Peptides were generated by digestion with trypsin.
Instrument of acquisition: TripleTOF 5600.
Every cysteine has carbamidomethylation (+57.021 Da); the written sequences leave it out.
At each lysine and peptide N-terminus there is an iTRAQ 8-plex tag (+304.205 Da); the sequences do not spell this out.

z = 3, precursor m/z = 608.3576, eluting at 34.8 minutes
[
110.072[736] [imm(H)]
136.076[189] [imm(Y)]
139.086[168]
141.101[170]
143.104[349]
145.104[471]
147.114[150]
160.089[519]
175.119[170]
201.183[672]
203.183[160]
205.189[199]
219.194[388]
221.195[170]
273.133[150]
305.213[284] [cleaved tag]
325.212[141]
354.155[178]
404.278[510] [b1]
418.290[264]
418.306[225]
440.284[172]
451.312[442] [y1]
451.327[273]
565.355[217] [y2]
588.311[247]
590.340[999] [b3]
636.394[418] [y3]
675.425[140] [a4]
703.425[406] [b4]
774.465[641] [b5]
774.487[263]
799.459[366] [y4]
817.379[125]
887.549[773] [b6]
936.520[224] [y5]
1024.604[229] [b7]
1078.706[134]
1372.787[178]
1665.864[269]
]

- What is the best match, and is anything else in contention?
  VADIALHYANK (confidence 99%)